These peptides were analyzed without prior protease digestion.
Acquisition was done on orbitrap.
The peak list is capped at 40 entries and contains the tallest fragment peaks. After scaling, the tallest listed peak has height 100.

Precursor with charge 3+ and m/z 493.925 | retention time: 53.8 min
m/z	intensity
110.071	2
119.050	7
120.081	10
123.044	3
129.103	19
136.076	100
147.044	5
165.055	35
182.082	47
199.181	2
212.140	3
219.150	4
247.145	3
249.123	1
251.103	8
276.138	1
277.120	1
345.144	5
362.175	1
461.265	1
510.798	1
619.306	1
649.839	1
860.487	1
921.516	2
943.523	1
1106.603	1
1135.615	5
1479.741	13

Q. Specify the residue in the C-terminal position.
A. Residue: tyrosine (Y).

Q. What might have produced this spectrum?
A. KM(ox)KLKEFVDYY
Match confidence: 99%

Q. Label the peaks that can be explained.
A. 182.082 y1 | 345.144 y2 | 276.138 b2 | 921.516 b7 | 461.265 b7^2+ | 510.798 b8^2+ | 1135.615 b9 | 649.839 b10^2+ | 212.140 b2-CH4SO | 219.150 FV-CO internal | 247.145 FV internal | 249.123 EF-CO internal | 277.120 EF internal | 120.081 Imm-F | 136.076 Imm-Y

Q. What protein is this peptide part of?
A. Lysine-specific demethylase PHF2 (PHF2, O75151), residues 171 to 181.

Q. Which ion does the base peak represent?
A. m/z 136.076 is identified as Imm-Y, representing the immonium ion of tyrosine.

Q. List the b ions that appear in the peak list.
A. b2, b7, b8, b9 and b10.